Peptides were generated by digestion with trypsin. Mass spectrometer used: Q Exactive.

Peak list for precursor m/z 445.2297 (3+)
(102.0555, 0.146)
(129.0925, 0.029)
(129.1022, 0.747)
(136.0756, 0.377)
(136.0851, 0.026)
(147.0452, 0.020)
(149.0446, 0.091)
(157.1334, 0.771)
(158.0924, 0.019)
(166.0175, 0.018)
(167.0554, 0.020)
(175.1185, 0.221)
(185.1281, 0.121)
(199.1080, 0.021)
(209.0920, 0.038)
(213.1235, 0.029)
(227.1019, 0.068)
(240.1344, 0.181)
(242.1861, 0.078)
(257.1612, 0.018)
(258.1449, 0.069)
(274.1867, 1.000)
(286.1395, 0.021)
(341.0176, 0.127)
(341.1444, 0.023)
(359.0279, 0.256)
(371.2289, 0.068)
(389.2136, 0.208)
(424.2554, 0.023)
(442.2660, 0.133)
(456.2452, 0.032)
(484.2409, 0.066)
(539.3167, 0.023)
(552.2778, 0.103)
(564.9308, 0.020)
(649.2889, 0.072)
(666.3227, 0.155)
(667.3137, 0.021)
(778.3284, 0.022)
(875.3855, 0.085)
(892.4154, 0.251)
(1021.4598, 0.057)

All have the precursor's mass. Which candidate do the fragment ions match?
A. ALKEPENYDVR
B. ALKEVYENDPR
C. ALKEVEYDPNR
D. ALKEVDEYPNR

A. Count of matched b and y ions: 10 for A, 5 for B, 5 for C and 5 for D.

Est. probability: 0.99
Fragment matches: y2 at 274.1867, a2 at 157.1334, imm(Y) at 136.0756, y7 at 892.4154, y1 at 175.1185, y3 at 389.2136, internal KE-18 at 240.1344, y5 at 666.3227, imm(E) at 102.0555, b4 at 442.2660, b2 at 185.1281, y4 at 552.2778, y7-17 at 875.3855, internal LK at 242.1861, y5-17 at 649.2889, internal KE at 258.1449, internal EP at 227.1019, internal LKE at 371.2289, internal KEPE at 484.2409, y8 at 1021.4598, internal EP-18 at 209.0920, b4-17^2 at 213.1235, b4-18 at 424.2554, b5 at 539.3167, internal PEN at 341.1444, y6-17 at 778.3284, internal EP-28 at 199.1080, y1-17 at 158.0924, y2-17 at 257.1612